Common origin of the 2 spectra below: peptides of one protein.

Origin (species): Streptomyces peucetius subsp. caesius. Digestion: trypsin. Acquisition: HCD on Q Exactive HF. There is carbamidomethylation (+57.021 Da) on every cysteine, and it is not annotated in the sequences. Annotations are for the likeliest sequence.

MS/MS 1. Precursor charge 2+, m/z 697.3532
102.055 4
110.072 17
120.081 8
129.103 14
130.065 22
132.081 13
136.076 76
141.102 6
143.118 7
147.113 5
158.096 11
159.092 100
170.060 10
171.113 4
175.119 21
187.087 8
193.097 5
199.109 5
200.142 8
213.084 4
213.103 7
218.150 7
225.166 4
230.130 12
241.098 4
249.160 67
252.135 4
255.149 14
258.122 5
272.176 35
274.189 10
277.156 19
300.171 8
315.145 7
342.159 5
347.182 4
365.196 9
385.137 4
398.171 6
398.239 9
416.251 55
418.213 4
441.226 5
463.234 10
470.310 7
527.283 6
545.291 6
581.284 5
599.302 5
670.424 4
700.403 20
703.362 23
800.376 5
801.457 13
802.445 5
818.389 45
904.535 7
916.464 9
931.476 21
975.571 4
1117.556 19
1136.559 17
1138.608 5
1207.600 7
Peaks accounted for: 102.06 [Imm-E], 129.10 [y1-H2O], 136.08 [Imm-Y], 147.11 [y1], 159.09 [Imm-W], 171.11 [PT-CO internal], 199.11 [PT internal], 218.15 [y2], 249.16 [a2], 272.18 [IW-CO internal], 277.16 [b2], 300.17 [IW internal], 398.24 [y4-H2O], 416.25 [y4], 463.23 [b3], 527.28 [y5-H2O], 545.29 [y5], 703.36 [y7], 800.38 [y8-H2O], 818.39 [y8], 931.48 [y9], 1117.56 [y10]
Candidates:
* YIWIDGTEPTAK (near certain)

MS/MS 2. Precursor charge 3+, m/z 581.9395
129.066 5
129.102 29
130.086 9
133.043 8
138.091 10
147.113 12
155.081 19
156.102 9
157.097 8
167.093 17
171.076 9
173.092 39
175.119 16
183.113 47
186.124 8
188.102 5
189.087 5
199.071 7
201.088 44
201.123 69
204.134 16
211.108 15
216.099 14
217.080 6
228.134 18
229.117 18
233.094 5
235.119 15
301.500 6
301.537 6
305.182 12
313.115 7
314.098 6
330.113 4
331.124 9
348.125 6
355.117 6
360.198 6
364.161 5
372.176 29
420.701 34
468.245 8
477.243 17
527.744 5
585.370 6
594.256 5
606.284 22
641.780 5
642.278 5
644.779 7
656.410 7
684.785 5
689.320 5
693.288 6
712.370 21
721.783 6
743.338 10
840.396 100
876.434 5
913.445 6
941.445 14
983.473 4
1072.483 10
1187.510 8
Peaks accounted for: 175.12 [y1], 188.10 [NT-CO internal], 189.09 [TD-CO internal], 199.07 [TD-H2O internal], 201.12 [a2], 211.11 [b2-H2O], 216.10 [NT internal], 217.08 [TD internal], 228.13 [LN internal], 229.12 [b2], 233.09 [MT internal], 235.12 [PH internal], 313.12 [NTD-H2O internal], 330.11 [TDM-H2O internal], 331.12 [NTD internal], 348.13 [TDM internal], 364.16 [PHE internal], 372.18 [y6++], 420.70 [y7++], 477.24 [y4], 527.74 [y9-H2O++], 594.26 [y10++], 606.28 [y5], 644.78 [y11++], 693.29 [y12-NH3++], 743.34 [y6], 840.40 [y7], 941.45 [y8], 1072.48 [y9], 1187.51 [y10]
Candidates:
* EVLNTDMTPHESNTR (near certain)

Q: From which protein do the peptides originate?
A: Glutamine synthetase (OGH68_09730, A0ABY6I683).

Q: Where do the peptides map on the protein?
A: YIWIDGTEPTAK (7-18), EVLNTDMTPHESNTR (79-93).

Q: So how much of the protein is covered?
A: 8% (27 of 343 residues).